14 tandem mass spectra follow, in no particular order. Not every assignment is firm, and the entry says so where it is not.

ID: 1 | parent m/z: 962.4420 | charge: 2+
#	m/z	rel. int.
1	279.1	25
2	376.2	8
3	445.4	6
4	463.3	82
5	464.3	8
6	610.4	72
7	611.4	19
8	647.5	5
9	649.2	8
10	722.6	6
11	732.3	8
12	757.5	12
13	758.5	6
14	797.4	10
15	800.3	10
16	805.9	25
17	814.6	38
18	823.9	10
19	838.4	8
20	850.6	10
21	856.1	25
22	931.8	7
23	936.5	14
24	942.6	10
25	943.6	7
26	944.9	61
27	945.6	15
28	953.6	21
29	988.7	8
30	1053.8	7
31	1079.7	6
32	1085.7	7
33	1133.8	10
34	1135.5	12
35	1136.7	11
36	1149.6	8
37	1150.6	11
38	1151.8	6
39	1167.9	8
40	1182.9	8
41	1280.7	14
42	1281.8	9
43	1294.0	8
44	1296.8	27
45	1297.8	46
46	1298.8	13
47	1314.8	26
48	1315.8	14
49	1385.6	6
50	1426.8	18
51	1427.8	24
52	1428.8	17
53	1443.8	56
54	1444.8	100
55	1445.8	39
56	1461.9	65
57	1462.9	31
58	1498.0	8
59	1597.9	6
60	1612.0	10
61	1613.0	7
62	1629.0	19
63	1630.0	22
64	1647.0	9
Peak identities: 279.1 [y2], 445.4 [y4-H2O], 463.3 [y4], 464.3 [y4 M+1], 610.4 [y5], 611.4 [y5 M+1], 649.2 [b6-H2O], 757.5 [y6], 758.5 [y6 M+1], 942.6 [y8], 943.6 [y8 M+1], 953.6 [precursor-H2O^2], 1079.7 [b10-NH3], 1149.6 [b11-H2O], 1150.6 [b11-NH3], 1151.8 [b11-NH3 M+1], 1296.8 [b12-H2O], 1314.8 [b12], 1315.8 [b12 M+1], 1385.6 [y12], 1443.8 [b13-H2O], 1461.9 [b13], 1462.9 [b13 M+1], 1597.9 [y14]
Proposed sequence: QPTPDKAEDNAFFPSPY
Estimated probability: 90%
Elemental formula: C88H122N20O29; Error: +0.4 ppm; Cleavages seen: 7 of 16; From protein: Protein/nucleic acid deglycase HchA (hchA, A6QEK3); Protein positions: 11-27; Cleavage: one end was not made by the enzyme

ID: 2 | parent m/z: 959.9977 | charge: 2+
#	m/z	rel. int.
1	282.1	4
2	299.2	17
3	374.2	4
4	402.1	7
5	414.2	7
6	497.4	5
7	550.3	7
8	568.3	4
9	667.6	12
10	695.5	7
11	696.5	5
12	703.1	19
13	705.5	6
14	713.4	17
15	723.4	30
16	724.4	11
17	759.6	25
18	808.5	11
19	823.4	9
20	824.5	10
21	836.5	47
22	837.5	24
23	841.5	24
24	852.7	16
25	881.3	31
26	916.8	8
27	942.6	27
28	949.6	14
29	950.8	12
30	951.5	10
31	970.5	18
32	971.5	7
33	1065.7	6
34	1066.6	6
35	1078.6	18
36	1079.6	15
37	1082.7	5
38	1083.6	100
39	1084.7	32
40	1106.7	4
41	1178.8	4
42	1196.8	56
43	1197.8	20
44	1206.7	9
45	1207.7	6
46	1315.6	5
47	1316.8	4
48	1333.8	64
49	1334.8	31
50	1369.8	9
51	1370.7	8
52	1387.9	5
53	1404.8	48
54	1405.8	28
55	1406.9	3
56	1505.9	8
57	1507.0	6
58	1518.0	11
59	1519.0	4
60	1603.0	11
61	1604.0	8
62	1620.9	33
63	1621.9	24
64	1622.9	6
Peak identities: 299.2 [y2], 374.2 [a4], 414.2 [y3], 497.4 [b5-H2O], 550.3 [y4], 568.3 [b6-H2O], 667.6 [y10^2], 703.1 [y11^2], 705.5 [b7-H2O], 713.4 [y5], 723.4 [b7], 724.4 [b7 M+1], 759.6 [y12^2], 808.5 [a8], 824.5 [y6-NH3], 836.5 [b8], 837.5 [b8 M+1], 841.5 [y6], 852.7 [y13^2], 881.3 [y14^2], 916.8 [y15^2], 949.6 [b9], 970.5 [y7], 971.5 [y7 M+1], 1065.7 [y8-H2O], 1066.6 [y8-NH3], 1078.6 [b10], 1079.6 [b10 M+1], 1083.6 [y8], 1084.7 [y8 M+1], 1196.8 [y9], 1197.8 [y9 M+1], 1206.7 [b11], 1207.7 [b11 M+1], 1333.8 [y10], 1334.8 [y10 M+1], 1369.8 [b12], 1370.7 [b12 M+1], 1387.9 [y11-NH3], 1404.8 [y11], 1405.8 [y11 M+1], 1505.9 [b13], 1507.0 [b13 M+1], 1518.0 [y12], 1519.0 [y12 M+1], 1620.9 [b14], 1621.9 [b14 M+1]
Proposed sequence: SAGWIAHILEQYK(+8)DNR(+10)
Estimated probability: 99%
Elemental formula: C73[13C]12H129N19[15N]6O25; Error: -0.4 ppm; Cleavages seen: 14 of 15; From protein: Citrate synthase (citZ, A0A0H3K8Z0); Protein positions: 335-350

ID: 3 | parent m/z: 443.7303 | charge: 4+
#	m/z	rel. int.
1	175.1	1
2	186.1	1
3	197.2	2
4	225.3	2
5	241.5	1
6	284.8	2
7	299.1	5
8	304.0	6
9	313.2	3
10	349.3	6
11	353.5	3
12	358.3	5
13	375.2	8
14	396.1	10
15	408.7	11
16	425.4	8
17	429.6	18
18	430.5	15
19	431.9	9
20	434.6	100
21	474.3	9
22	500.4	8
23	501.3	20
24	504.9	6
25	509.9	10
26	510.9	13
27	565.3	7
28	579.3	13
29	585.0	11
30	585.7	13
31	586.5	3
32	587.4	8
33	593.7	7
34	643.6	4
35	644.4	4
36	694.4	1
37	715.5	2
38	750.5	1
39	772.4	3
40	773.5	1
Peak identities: 225.3 [b2-NH3], 396.1 [b4-H2O], 408.7 [y6^2], 434.6 [y3 or b9-H2O^2], 501.3 [y8^2], 510.9 [y14^3], 565.3 [y9^2], 593.7 [y10^2]
Proposed sequence: QIDGATGQNAMNHIK(+8)R(+10)
Estimated probability: 85%
Alternatives: something unlisted 15%
Elemental formula: C59[13C]12H120N20[15N]6O24S; Error: +0.4 ppm; Cleavages seen: 5 of 15

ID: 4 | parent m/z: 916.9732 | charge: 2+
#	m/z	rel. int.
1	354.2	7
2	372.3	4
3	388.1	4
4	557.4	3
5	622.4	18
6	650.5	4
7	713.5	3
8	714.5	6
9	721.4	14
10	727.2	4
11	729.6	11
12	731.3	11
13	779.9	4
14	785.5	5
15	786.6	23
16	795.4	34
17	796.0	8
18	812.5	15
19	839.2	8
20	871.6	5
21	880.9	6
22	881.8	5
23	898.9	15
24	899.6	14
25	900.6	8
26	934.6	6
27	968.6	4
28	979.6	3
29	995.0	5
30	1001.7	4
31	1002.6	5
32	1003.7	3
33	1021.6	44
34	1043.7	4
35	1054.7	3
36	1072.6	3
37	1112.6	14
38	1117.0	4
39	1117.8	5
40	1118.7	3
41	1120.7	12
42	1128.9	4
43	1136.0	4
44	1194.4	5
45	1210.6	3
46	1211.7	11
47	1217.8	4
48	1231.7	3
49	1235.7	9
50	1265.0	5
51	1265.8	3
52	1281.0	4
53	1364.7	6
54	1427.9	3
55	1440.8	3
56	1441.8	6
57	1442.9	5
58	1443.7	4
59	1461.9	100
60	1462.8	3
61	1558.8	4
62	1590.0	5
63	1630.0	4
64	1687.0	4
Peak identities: 354.2 [b3-H2O], 372.3 [b3], 622.4 [y6], 713.5 [b6], 721.4 [y7], 731.3 [y14^2], 786.6 [y15-H2O^2], 795.4 [b7-NH3 or y15^2], 812.5 [b7], 839.2 [y16^2], 899.6 [b8], 900.6 [b8 M+1], 934.6 [y9], 1021.6 [y10], 1112.6 [b10], 1120.7 [y11], 1211.7 [b11], 1217.8 [y12-H2O], 1235.7 [y12], 1364.7 [y13], 1461.9 [y14], 1462.8 [y14 M+1], 1558.8 [b14], 1590.0 [y15], 1630.0 [b15], 1687.0 [b16]
Proposed sequence: (cam)-VSQPEDVSNVVSFLAGK
Estimated probability: 85%
Alternatives: something unlisted 15%
Elemental formula: C80H129N21O28; Error: +0.1 ppm; Cleavages seen: 13 of 16; From protein: Diacetyl reductase [(S)-acetoin forming] (butA, P66775); Protein positions: 223-239

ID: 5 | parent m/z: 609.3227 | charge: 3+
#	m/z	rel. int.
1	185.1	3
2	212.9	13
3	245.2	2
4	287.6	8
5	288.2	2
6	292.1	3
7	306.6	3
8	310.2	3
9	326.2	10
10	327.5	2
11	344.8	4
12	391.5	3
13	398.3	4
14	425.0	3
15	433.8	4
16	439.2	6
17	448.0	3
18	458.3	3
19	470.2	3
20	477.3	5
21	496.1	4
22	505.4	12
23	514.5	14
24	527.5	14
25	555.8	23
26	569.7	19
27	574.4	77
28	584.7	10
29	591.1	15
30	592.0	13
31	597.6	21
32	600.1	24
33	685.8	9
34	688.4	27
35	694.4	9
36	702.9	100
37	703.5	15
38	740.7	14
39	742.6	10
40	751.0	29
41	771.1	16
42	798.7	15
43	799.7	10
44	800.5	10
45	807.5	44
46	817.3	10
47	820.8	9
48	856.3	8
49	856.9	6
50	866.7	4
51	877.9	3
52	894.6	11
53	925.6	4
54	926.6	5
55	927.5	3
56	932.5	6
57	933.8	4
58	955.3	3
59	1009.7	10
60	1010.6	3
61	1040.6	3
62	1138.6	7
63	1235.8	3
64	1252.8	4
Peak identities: 185.1 [a2], 326.2 [b3], 344.8 [y7^2], 398.3 [b7^2], 439.2 [b4], 448.0 [b8^2], 477.3 [y5], 505.4 [b9^2], 569.7 [b10^2], 574.4 [y6], 688.4 [y7], 694.4 [y13^2], 751.0 [y14^2], 798.7 [y15-H2O^2], 807.5 [y15^2], 817.3 [y8], 894.6 [b8], 932.5 [y9], 1009.7 [b9], 1010.6 [b9 M+1], 1138.6 [b10], 1252.8 [b11]
Proposed sequence: (+26)-ADILKLDVDENPSTAAK
Estimated probability: 75%
Alternatives: something unlisted 25%

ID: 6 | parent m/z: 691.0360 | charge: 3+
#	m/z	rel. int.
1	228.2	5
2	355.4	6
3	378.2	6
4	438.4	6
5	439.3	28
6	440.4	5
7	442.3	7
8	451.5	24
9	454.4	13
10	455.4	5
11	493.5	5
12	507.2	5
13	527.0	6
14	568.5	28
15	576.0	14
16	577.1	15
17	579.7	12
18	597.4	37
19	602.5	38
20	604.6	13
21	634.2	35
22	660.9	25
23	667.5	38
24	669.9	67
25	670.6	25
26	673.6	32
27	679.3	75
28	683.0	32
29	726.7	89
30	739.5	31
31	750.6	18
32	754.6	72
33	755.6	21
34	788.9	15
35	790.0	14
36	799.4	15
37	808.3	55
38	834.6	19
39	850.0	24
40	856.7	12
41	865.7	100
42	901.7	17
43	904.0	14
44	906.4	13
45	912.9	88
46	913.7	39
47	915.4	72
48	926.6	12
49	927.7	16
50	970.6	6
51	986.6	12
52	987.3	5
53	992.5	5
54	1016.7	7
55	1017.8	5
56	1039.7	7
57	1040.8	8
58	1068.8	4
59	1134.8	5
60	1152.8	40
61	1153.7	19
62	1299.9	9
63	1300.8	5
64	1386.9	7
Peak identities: 355.4 [y3], 378.2 [y7^2], 439.3 [b4-H2O], 440.4 [b4-H2O M+1], 451.5 [y8^2], 454.4 [y4], 455.4 [y4 M+1], 568.5 [y5], 577.1 [y10^2 or b10-H2O^2], 634.2 [y11^2], 660.9 [y12-H2O^2], 667.5 [y6], 669.9 [y12^2], 726.7 [y13^2], 754.6 [y7], 755.6 [y7 M+1], 808.3 [y14^2], 850.0 [b15-H2O^2], 856.7 [y15-H2O^2], 865.7 [y15^2], 901.7 [y8], 915.4 [y16^2 or b16^2], 1016.7 [y9], 1017.8 [y9 M+1], 1134.8 [y10-H2O], 1152.8 [y10], 1153.7 [y10 M+1], 1386.9 [b12-H2O]
Proposed sequence: ELVDYLADK(+8)DFSVNVISK(+8)
Estimated probability: 99%
Elemental formula: C81[13C]12H147N17[15N]4O31; Error: +0.3 ppm; Cleavages seen: 13 of 17; From protein: Glucose-6-phosphate isomerase (pgi, A6QFH3); Protein positions: 122-139

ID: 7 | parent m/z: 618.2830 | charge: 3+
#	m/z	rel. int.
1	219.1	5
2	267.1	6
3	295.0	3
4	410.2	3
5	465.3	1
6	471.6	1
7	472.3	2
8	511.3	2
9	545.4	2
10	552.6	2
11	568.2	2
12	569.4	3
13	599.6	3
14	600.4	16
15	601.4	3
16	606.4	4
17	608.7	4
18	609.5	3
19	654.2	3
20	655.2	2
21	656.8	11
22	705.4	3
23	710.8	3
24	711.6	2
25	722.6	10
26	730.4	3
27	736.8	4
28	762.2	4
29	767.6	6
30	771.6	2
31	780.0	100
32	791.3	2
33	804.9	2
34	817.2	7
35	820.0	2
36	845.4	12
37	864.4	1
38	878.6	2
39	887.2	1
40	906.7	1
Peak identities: 267.1 [a2], 295.0 [b2], 410.2 [b3], 600.4 [y11^2], 654.2 [b5], 656.8 [y12^2], 722.6 [y13^2], 780.0 [y14^2], 791.3 [y7], 845.4 [y15^2]
Proposed sequence: YMDMLSAYSAVNQGHR(+10)
Estimated probability: 90%
Elemental formula: C72[13C]6H119N19[15N]4O25S2; Error: +0.0 ppm; Cleavages seen: 6 of 15; From protein: Ornithine aminotransferase 2 (rocD2, P60297); Protein positions: 42-57

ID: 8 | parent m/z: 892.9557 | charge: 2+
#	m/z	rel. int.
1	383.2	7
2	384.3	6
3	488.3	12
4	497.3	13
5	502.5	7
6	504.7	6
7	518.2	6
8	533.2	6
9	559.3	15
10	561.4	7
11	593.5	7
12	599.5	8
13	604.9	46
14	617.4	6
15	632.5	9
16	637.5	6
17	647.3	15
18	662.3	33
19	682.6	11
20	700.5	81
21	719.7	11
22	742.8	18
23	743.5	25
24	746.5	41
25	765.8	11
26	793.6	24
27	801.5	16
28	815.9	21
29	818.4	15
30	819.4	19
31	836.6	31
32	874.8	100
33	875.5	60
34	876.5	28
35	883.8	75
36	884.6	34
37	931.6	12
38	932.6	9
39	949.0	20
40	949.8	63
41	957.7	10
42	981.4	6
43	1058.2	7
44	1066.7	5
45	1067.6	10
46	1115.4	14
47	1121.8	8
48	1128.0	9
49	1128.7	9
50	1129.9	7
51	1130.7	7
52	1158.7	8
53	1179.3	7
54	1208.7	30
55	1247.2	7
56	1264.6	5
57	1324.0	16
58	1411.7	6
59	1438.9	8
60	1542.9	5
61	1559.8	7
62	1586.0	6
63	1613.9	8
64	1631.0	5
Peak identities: 533.2 [y9^2], 559.3 [b5-H2O], 561.4 [y10^2], 604.9 [y11^2], 647.3 [b6-NH3], 662.3 [y12^2], 682.6 [y6-H2O], 700.5 [y6], 793.6 [y14^2], 818.4 [b8-H2O], 819.4 [b8-NH3], 836.6 [y7], 883.8 [precursor-H2O^2], 931.6 [b9-H2O or y8-H2O], 949.8 [y8], 1067.6 [b10-H2O], 1121.8 [y10], 1208.7 [y11], 1324.0 [y12], 1438.9 [y13], 1542.9 [b14-NH3], 1559.8 [b14], 1586.0 [y14], 1613.9 [b15-NH3], 1631.0 [b15]
Proposed sequence: QAFDDSGDLK(+8)PYTIAK(+8)
Estimated probability: 99%
Elemental formula: C67[13C]12H121N15[15N]4O27; Error: +0.3 ppm; Cleavages seen: 11 of 15; From protein: Uncharacterized protein (NWMN_2048, A0A0H3KI18); Protein positions: 119-134

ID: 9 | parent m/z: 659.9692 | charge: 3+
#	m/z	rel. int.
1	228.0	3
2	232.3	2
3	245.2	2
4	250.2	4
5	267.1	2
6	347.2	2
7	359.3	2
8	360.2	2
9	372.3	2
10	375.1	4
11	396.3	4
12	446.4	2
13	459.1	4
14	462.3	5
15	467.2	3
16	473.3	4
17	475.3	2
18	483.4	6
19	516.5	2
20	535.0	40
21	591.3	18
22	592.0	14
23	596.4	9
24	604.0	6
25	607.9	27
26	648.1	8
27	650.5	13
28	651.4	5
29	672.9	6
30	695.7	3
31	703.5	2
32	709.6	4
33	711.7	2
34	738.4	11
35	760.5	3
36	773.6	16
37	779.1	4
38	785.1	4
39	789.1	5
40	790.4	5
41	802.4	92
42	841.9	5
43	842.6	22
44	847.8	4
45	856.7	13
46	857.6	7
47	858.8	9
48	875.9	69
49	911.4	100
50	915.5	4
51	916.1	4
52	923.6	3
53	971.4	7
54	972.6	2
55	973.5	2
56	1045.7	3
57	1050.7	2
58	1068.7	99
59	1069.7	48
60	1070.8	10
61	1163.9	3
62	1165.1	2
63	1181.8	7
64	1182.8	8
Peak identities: 228.0 [b3], 375.1 [b4], 591.3 [b12-H2O^2], 607.9 [y16^3], 672.9 [y11^2], 738.4 [y12^2], 773.6 [y13^2], 802.4 [y14^2], 875.9 [y15^2], 911.4 [y16^2]
Proposed sequence: GVAFGAMFSDSEDLMHQK(+8)
Estimated probability: 90%
Elemental formula: C79[13C]6H128N20[15N]2O28S2; Error: +0.3 ppm; Cleavages seen: 6 of 17; From protein: Putative dipeptidase SAV1751 (SAV1751, Q7A2R1); Protein positions: 425-442

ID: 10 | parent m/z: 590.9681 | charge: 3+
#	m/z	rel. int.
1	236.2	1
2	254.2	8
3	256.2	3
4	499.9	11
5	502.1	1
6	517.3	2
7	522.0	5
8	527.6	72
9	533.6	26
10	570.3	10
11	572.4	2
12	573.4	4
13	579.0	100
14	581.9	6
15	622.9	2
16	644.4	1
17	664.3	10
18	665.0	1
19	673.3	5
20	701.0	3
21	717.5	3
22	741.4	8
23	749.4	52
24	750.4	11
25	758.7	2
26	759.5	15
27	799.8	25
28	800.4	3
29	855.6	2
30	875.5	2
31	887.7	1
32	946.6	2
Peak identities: 254.2 [y2], 256.2 [b3-H2O], 527.6 [y13-H2O^3], 533.6 [y13^3], 673.3 [y6-NH3], 701.0 [y11^2], 749.4 [y12^2], 759.5 [b13^2], 799.8 [y13^2 or b14-H2O^2]
Proposed sequence: ATTPYQQYQHIADVK(+8)
Estimated probability: 90%
Elemental formula: C73[13C]6H119N19[15N]2O25; Error: -0.2 ppm; Cleavages seen: 4 of 14; From protein: 4-hydroxy-tetrahydrodipicolinate reductase (dapB, A6QGU7); Protein positions: 36-50

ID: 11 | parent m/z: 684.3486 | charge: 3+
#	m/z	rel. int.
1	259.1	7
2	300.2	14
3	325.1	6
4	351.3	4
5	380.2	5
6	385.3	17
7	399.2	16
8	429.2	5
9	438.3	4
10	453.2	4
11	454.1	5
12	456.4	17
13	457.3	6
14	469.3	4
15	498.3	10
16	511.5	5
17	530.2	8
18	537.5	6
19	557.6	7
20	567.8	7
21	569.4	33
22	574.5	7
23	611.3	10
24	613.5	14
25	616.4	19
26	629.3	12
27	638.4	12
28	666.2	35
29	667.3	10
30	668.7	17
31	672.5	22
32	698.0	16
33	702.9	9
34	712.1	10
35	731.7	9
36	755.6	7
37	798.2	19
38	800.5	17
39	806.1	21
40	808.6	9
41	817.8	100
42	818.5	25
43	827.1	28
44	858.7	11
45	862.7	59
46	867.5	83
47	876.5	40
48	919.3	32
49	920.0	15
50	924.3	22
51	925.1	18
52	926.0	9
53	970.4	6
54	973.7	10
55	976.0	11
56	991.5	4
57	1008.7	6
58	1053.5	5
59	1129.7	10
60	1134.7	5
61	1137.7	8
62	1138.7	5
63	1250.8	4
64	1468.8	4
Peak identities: 300.2 [b3], 385.3 [y3], 399.2 [b4], 438.3 [y4-H2O], 456.4 [y4], 557.6 [y5], 569.4 [b10^2], 574.5 [y10^2], 611.3 [b6-H2O], 629.3 [b6], 638.4 [y11^2], 702.9 [y12-H2O^2], 712.1 [y12^2], 800.5 [y7], 827.1 [y14^2], 867.5 [y15-H2O^2], 876.5 [y15^2], 991.5 [b9], 1129.7 [y10-H2O]
Proposed sequence: DALVTEFQSFLENTATVR(+10)
Estimated probability: 99%
Elemental formula: C84[13C]6H141N19[15N]4O31; Error: -0.3 ppm; Cleavages seen: 11 of 17; From protein: Coproheme decarboxylase (chdC, A6QEP0); Protein positions: 34-51

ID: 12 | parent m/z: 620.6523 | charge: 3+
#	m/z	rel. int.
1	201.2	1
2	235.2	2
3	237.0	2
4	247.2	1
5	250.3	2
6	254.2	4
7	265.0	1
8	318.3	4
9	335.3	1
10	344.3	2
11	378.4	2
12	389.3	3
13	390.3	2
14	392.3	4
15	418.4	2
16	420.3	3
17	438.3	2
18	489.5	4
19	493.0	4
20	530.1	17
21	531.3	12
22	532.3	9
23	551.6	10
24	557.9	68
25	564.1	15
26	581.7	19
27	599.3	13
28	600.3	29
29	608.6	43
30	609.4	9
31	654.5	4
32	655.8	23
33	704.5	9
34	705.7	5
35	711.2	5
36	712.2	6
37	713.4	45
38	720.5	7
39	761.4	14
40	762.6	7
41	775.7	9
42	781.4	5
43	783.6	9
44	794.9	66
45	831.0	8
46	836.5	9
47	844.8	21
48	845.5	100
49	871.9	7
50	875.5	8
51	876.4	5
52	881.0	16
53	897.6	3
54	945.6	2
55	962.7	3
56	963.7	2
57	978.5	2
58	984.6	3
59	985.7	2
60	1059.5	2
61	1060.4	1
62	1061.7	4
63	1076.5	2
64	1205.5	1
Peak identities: 418.4 [y7^2], 564.1 [y14^3], 599.3 [y10^2 or y5-H2O], 600.3 [y5-NH3], 655.8 [y11^2], 704.5 [y6 or y12-H2O^2], 713.4 [y12^2], 781.4 [b7-H2O], 794.9 [y13^2], 836.5 [y14-H2O^2], 845.5 [y14^2], 871.9 [y15-H2O^2], 881.0 [y15^2], 1061.7 [y9]
Proposed sequence: VATYDLK(+8)PEMSAYEVK(+8)
Estimated probability: 99%
Elemental formula: C71[13C]12H130N14[15N]4O27S; Error: -0.4 ppm; Cleavages seen: 7 of 15; From protein: 2,3-bisphosphoglycerate-independent phosphoglycerate mutase (gpmI, P64269); Protein positions: 359-374

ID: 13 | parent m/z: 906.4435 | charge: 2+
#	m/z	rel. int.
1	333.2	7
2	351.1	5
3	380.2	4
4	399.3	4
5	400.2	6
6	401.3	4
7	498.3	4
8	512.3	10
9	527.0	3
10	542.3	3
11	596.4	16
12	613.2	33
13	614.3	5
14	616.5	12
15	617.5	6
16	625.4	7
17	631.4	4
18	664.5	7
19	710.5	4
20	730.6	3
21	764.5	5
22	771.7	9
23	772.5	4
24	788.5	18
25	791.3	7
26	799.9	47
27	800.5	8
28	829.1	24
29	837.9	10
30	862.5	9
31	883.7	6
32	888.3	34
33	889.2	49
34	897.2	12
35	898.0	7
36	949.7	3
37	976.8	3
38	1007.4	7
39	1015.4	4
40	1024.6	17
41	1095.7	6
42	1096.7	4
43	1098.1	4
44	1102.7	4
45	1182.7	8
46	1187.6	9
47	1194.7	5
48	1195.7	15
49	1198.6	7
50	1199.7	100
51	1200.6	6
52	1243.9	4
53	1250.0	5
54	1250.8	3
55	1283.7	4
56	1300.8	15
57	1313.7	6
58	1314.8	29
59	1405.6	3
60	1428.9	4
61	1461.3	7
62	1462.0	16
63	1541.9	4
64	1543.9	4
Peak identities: 333.2 [b3-H2O], 380.2 [y3-H2O], 498.3 [b4], 512.3 [y4], 596.4 [b5-NH3], 613.2 [b5], 614.3 [b5 M+1], 625.4 [y5], 710.5 [b6], 788.5 [y6], 799.9 [y13^2], 897.2 [precursor-H2O^2], 1024.6 [b9], 1102.7 [y9], 1182.7 [y10-NH3], 1187.6 [b10], 1199.7 [y10], 1200.6 [y10 M+1], 1283.7 [b11-NH3], 1300.8 [b11], 1314.8 [y11], 1462.0 [y12], 1543.9 [b13]
Proposed sequence: VNHFDPSNIYINENK(+8)
Estimated probability: 99%
Elemental formula: C74[13C]6H118N20[15N]2O26; Error: -0.3 ppm; Cleavages seen: 9 of 14; From protein: L-threonine dehydratase biosynthetic IlvA (ilvA, Q99SJ1); Protein positions: 401-415

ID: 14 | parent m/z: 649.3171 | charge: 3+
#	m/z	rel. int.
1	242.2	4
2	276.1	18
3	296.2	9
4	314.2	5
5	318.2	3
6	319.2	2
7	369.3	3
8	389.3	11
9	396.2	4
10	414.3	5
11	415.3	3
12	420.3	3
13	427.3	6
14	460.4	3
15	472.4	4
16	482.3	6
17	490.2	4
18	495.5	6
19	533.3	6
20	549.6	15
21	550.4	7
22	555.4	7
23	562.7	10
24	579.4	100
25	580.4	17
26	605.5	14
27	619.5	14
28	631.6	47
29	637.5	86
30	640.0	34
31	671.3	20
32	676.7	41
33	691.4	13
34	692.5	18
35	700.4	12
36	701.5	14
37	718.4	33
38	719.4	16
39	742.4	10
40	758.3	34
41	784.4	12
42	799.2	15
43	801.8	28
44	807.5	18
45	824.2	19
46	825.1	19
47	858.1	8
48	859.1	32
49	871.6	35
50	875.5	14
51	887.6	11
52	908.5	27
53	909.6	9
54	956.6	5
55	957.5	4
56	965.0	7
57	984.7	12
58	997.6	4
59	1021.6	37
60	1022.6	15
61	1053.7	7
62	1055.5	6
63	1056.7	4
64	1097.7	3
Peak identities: 414.3 [b4-NH3], 420.3 [y3], 549.6 [y4], 562.7 [y9^2], 619.5 [y10^2], 676.7 [y11^2], 758.3 [y12^2], 801.8 [y13^2], 859.1 [y14^2], 875.5 [b8-H2O], 887.6 [b15-H2O^2], 1053.7 [y8]
Proposed sequence: QTNSYDLAFDELEK(+8)EK(+8)
Estimated probability: 99%
Elemental formula: C72[13C]12H128N16[15N]4O32; Error: +0.4 ppm; Cleavages seen: 9 of 15; From protein: Uncharacterized protein SAV0385 (SAV0385, P60854); Protein positions: 61-76

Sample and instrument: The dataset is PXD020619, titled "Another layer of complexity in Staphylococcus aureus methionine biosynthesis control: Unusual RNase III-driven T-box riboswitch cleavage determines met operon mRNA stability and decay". organism=Staphylococcus aureus subsp. aureus str. Newman. Proteins were cut into peptides with trypsin. Fragment m/z values are accurate only to about 0.5.